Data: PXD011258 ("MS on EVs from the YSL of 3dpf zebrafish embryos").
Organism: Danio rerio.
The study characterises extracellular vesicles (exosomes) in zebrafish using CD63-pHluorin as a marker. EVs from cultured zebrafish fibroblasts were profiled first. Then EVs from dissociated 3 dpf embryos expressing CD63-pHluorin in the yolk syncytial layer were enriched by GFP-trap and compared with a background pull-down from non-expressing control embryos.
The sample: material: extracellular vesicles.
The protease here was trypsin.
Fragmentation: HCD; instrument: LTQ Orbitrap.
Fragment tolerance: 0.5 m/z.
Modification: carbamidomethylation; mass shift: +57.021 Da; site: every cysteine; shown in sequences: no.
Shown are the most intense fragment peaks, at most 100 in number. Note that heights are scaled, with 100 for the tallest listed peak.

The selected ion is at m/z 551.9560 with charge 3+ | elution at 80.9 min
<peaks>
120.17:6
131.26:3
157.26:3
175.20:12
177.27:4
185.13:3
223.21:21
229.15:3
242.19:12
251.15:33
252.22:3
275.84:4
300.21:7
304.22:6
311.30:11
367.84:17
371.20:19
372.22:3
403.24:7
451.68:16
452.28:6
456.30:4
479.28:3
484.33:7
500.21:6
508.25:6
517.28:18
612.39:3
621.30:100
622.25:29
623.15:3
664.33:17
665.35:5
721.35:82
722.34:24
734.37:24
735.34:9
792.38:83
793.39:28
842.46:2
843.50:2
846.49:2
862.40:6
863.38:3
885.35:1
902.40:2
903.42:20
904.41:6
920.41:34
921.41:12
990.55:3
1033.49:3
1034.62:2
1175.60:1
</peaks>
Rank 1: HIPMAALQAGFNVER (very strong, 99%)
Mods: none; Chemical formula: C73H116N22O20S; Calculated mass: 1652.8457 Da; Precursor mass error: +0.3 ppm; Explained intensity: 88%; Cleavages seen: 12 of 14; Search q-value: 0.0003; Taxon: Danio rerio; Measured neutral mass: 1652.846 Da
Explained peaks: 120.17 Imm-F, 175.20 y1, 223.21 a2, 251.15 b2, 275.84 b5++, 304.22 y2, 311.30 b6++, 367.84 b7++, 403.24 y3, 451.68 y8-H2O++, 479.28 b4, 500.21 y4-NH3, 508.25 y9-H2O++, 517.28 y4, 621.30 b6, 622.25 b6 M+1, 664.33 y5, 665.35 y5 M+1, 721.35 y6, 722.34 y6 M+1, 734.37 b7, 735.34 b7 M+1, 792.38 y7, 793.39 y7 M+1, 862.40 b8, 863.38 b8 M+1, 902.40 y8-H2O, 903.42 y8-NH3, 904.41 y8-NH3 M+1, 920.41 y8, 921.41 y8 M+1, 990.55 b10, 1033.49 y9, 1034.62 y9 M+1, 1175.60 y11